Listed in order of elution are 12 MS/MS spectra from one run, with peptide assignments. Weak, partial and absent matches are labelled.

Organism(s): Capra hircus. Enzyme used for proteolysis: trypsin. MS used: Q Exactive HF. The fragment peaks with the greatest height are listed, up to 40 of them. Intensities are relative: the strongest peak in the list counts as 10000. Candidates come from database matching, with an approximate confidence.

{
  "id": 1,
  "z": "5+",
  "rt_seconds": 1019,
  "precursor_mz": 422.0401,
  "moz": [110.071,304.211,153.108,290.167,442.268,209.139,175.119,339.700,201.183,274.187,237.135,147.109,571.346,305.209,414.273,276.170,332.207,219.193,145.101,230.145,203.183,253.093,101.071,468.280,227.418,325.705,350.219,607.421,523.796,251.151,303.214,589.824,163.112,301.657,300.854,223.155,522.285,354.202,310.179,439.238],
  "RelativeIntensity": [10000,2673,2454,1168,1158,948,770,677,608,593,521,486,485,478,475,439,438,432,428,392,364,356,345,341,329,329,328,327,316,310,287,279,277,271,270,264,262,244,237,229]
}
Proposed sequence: [iTRAQ8plex]-HHVLHDQNVDK[iTRAQ8plex]R, probability 0.99
Chemical formula: C77[13C]14H148N30[15N]2O25
Calculated monoisotopic mass: 2105.1704 Da
Backbone bonds with an ion: 9 of 11
Protein's organism: Capra hircus
Order not fixed by the main ion series: N8-D10
Peak labels:
110.071	immonium H
304.211	y2(2+)
290.167	b2(2+)
442.268	b1
209.139	int(HV-CO)
175.119	y1
339.700	b3(2+)
237.135	int(HV)
305.209	intact tag
414.273	a1
253.093	int(HD)
101.071	immonium Q
468.280	y5(2+)
350.219	int(HVL)
607.421	y2
523.796	y6-NH3(2+)
251.151	int(LH)
589.824	y7(2+)
223.155	int(LH-CO)
522.285	b6(2+)
310.179	b5(3+)
439.238	y8(3+)

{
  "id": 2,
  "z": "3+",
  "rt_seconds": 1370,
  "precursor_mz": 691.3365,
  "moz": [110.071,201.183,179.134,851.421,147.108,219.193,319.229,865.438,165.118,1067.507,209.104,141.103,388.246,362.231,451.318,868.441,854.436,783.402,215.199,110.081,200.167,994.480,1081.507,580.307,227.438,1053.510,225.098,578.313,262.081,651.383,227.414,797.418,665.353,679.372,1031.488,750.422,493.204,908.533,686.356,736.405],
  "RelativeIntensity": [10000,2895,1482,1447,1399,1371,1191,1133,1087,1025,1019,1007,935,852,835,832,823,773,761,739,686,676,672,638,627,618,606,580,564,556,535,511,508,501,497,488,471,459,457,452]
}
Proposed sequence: [iTRAQ8plex]-TC[Carbamidomethyl]VADESHAGC[Carbamidomethyl]EK[iTRAQ8plex], probability 0.99
Chemical formula: C70[13C]14H138N24[15N]2O30S2
Calculated monoisotopic mass: 2070.9924 Da
Backbone bonds with an ion: 7 of 12
Protein's organism: Bos taurus
Order not fixed by the main ion series: T1-V3, E6-S7, G10-E12
Peak labels:
110.071	immonium H
851.421	b5
1067.507	b7
451.318	y1
868.441	y5
797.418	y4
665.353	b3
736.405	b4

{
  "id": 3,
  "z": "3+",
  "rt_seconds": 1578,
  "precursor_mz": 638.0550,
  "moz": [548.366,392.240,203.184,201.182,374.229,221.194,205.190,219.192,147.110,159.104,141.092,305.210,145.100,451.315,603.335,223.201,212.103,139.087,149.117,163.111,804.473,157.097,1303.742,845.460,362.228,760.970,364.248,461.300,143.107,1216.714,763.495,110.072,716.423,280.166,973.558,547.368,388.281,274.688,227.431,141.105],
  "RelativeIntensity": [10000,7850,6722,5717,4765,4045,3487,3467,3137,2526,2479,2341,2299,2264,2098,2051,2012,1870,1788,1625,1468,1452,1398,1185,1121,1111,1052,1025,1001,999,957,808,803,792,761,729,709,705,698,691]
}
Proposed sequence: [iTRAQ8plex]-SPNLESK[iTRAQ8plex]PK[iTRAQ8plex], probability 0.99
Chemical formula: C64[13C]21H146N21[15N]3O24
Calculated monoisotopic mass: 1911.1557 Da
Backbone bonds with an ion: 6 of 8
Order not fixed by the main ion series: P2-N3, S6-K7
Peak labels:
548.366	y2
392.240	b1
305.210	intact tag
451.315	y1
603.335	b3
845.460	b5
364.248	a1
461.300	a2
716.423	b4
973.558	int(PNLESK[iTRAQ8plex])
274.688	y2(2+)

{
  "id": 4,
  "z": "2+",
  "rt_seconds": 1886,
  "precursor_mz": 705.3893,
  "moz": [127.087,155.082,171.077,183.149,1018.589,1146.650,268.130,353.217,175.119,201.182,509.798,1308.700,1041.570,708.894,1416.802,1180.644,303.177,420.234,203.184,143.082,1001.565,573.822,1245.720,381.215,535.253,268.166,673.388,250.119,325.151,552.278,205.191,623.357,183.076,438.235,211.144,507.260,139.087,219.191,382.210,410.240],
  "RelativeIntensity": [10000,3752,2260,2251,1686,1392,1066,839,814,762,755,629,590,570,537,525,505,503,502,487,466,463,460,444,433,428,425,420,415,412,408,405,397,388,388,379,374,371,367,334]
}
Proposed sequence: [iTRAQ8plex]-DQAVVLM[Oxidation]SAR, probability 0.55
Peak labels:
175.119	y1
420.234	b1
673.388	precursor-CH4SO(2+)

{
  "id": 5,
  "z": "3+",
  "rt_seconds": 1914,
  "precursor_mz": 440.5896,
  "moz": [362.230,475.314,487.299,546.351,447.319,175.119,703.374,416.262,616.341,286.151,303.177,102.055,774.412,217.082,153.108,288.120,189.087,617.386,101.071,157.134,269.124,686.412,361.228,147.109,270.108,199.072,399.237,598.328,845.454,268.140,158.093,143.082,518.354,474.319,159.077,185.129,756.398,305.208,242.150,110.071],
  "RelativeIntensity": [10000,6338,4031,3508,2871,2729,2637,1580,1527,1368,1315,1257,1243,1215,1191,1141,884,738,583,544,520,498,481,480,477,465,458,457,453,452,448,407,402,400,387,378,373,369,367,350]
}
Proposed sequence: [iTRAQ8plex]-GIAASEALQR, probability 0.99
Chemical formula: C49[13C]7H98N17[15N]O18
Calculated monoisotopic mass: 1318.7512 Da
Backbone bonds with an ion: 9 of 9
Order not fixed by the main ion series: none
Peak labels:
362.230	b1
475.314	b2
487.299	y4
546.351	b3
447.319	a2
175.119	y1
703.374	y6
416.262	y3
616.341	y5
286.151	y2-NH3
303.177	y2
102.055	immonium E
774.412	y7
217.082	int(SE)
288.120	int(ASE)
189.087	int(SE-CO)
617.386	b4
101.071	immonium Q
157.134	int(IA-CO)
686.412	b5-H2O
270.108	int(ASE-H2O)
199.072	int(SE-H2O)
399.237	y3-NH3
598.328	y5-H2O
845.454	y8
158.093	y1-NH3
143.082	int(AA)
159.077	int(AS)
185.129	int(IA)
756.398	y7-H2O
242.150	int(LQ)

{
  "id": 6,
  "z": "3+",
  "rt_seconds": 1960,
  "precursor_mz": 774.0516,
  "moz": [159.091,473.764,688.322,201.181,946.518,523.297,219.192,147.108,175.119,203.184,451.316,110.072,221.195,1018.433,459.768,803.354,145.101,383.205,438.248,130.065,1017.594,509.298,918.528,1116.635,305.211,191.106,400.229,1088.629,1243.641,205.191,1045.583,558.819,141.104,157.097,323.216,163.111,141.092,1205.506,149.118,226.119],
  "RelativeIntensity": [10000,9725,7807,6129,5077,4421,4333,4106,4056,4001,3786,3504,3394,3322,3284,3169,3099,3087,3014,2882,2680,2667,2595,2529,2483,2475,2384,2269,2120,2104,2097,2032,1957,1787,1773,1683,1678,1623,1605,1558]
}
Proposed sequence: [iTRAQ8plex]-RVEEGAVAWSQDGAC[Carbamidomethyl]PQR, probability 0.99
Chemical formula: C90[13C]7H154N31[15N]O32S
Calculated monoisotopic mass: 2319.1333 Da
Backbone bonds with an ion: 9 of 17
Protein's organism: Capra hircus
Order not fixed by the main ion series: R1-G5, S10-Q11, G13-C15, P16-Q17
Peak labels:
159.091	immonium W
473.764	b6(2+)
688.322	y6
946.518	b6
523.297	b7(2+)
175.119	y1
1018.433	y9
803.354	y7
383.205	y3-NH3
438.248	b5(2+)
1017.594	a7
918.528	a6
1116.635	b8
305.211	intact tag
400.229	y3
1088.629	a8
1045.583	b7
558.819	b8(2+)
226.119	int(PQ)

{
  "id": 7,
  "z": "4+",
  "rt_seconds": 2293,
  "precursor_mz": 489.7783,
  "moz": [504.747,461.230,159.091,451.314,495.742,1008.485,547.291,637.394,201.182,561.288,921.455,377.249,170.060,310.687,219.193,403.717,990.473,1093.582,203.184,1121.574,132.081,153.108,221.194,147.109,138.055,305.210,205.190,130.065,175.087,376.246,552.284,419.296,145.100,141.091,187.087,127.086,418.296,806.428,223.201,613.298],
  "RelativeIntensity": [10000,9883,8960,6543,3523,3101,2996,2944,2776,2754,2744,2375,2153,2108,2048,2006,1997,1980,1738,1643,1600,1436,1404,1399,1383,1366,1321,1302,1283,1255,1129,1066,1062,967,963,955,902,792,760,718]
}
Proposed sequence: [iTRAQ8plex]-RTEDDSLVVWK[iTRAQ8plex], probability 0.99
Chemical formula: C73[13C]14H142N22[15N]2O26
Calculated monoisotopic mass: 1955.0937 Da
Backbone bonds with an ion: 6 of 10
Order not fixed by the main ion series: R1-D4
Peak labels:
504.747	b6(2+)
461.230	b5(2+)
159.091	immonium W
451.314	y1
495.742	b6-H2O(2+)
1008.485	b6
637.394	y2
561.288	b7(2+)
921.455	b5
310.687	y2-NH3(2+)
403.717	b4(2+)
990.473	b6-H2O
1121.574	b7
305.210	intact tag
552.284	b7-H2O(2+)
806.428	b4

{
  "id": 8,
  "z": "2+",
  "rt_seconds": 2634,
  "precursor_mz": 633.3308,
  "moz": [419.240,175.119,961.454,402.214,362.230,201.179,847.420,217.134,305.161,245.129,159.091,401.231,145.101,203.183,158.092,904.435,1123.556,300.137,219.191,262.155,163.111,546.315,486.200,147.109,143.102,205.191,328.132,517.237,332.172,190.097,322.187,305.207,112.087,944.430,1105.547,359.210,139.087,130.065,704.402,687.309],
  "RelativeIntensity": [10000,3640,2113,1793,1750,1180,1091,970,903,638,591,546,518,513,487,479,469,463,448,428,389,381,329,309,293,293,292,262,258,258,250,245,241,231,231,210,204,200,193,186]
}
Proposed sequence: [iTRAQ8plex]-GPSWDPFR, probability 0.99
Chemical formula: C52[13C]7H84N15[15N]O15
Calculated monoisotopic mass: 1264.6507 Da
Backbone bonds with an ion: 5 of 7
Order not fixed by the main ion series: P2-S3, W4-D5
Peak labels:
419.240	y3
175.119	y1
402.214	y3-NH3
362.230	b1
847.420	b5
217.134	int(PF-CO)
305.161	y2-NH3
245.129	int(PF)
159.091	immonium W
401.231	y3-H2O
158.092	y1-NH3
904.435	y7
546.315	b3
486.200	int(PSWD)
517.237	y4-NH3
322.187	y2
112.087	immonium R-NH3

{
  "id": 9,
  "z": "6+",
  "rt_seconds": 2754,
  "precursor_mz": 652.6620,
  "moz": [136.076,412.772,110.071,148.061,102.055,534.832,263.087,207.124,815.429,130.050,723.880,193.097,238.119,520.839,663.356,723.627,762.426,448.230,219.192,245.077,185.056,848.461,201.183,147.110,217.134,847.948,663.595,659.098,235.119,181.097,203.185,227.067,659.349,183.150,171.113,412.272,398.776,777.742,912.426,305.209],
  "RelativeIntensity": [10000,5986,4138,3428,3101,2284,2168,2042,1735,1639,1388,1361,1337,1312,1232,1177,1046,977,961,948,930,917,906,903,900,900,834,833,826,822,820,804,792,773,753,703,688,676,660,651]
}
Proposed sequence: [iTRAQ8plex]-SK[iTRAQ8plex]PFPWGDGNHTLFHNPHVNPLPTGYEDE, probability 0.90
Chemical formula: C165[13C]14H256N46[15N]2O51
Calculated monoisotopic mass: 3909.9324 Da
Backbone bonds with an ion: 6 of 28
Protein's organism: Capra hircus
Order not fixed by the main ion series: S1-K2, P3-F4, P5-D8, G9-N16, P17-E27
Peak labels:
136.076	immonium Y
412.772	b2(2+)
110.071	immonium H
148.061	y1
102.055	immonium E
534.832	b4(2+)
263.087	y2
207.124	int(PH-CO)
815.429	b16(3+)
130.050	y1-H2O
762.426	b8(2+)
448.230	int(NPHV)
245.077	y2-H2O
235.119	int(PH)

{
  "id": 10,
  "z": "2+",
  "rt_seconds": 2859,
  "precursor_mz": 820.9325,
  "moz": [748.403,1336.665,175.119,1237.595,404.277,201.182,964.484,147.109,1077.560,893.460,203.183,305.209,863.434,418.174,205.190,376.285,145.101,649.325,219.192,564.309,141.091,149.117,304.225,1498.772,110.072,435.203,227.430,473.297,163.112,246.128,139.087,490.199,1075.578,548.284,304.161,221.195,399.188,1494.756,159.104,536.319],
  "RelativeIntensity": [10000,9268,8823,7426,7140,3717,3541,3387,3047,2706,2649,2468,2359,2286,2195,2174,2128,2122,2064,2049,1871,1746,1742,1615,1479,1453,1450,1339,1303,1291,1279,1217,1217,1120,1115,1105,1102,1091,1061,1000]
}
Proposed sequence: [iTRAQ8plex]-VC[Carbamidomethyl]LTDVTIMER, probability 0.99
Chemical formula: C62[13C]7H121N18[15N]O22S2
Calculated monoisotopic mass: 1639.8580 Da
Backbone bonds with an ion: 10 of 10
Order not fixed by the main ion series: none
Peak labels:
748.403	y6
175.119	y1
1237.595	y10
404.277	b1
964.484	y8
1077.560	y9
893.460	b5
863.434	y7
418.174	y3-NH3
376.285	a1
649.325	y5
564.309	b2
435.203	y3
490.199	int(C[Carbamidomethyl]LTD)
1075.578	b7-H2O
548.284	y4
304.161	y2
536.319	a2

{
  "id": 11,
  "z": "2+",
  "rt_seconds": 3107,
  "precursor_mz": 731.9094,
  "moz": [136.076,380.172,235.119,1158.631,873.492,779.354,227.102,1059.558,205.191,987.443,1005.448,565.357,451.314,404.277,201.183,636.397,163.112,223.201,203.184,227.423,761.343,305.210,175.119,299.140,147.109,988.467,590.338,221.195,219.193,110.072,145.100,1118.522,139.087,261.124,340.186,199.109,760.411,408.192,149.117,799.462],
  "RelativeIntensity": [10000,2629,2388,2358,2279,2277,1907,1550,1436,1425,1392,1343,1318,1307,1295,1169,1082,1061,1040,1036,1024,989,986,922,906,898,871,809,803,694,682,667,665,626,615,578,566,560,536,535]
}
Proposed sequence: [iTRAQ8plex]-VADISLAAWGR, probability 0.90
Chemical formula: C59[13C]7H107N18[15N]O18
Calculated monoisotopic mass: 1461.8247 Da
Backbone bonds with an ion: 4 of 10
Order not fixed by the main ion series: A2-D3, S5-G10
Peak labels:
873.492	y8
1059.558	y10
404.277	b1
305.210	intact tag
175.119	y1
590.338	b3
760.411	y7

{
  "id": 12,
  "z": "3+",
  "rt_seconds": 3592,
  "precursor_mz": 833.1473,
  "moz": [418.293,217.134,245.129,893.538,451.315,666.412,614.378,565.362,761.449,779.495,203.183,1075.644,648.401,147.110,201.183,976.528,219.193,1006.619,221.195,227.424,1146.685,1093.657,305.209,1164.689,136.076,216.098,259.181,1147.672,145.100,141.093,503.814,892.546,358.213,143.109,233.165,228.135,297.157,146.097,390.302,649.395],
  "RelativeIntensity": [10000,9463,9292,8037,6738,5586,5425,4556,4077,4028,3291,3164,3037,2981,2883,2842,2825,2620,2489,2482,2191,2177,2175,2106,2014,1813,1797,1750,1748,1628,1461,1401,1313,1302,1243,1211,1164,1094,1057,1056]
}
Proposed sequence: [iTRAQ8plex]-IFTLNLSAPFISQFYK[iTRAQ8plex], probability 0.99
Chemical formula: C107[13C]14H185N25[15N]2O29
Calculated monoisotopic mass: 2496.4242 Da
Backbone bonds with an ion: 12 of 15
Order not fixed by the main ion series: P9-I11, S12-Q13
Peak labels:
418.293	b1
217.134	int(PF-CO)
245.129	int(PF)
893.538	b5
451.315	y1
666.412	b3
614.378	y2
565.362	b2
761.449	y3
779.495	b4
1075.644	b7-H2O
648.401	b3-H2O
976.528	y5
1006.619	b6
1146.685	b8-H2O
1093.657	b7
305.209	intact tag
1164.689	b8
136.076	immonium Y
216.098	int(SQ)
1147.672	b8-NH3
358.213	int(PFI)
228.135	int(LN)
390.302	a1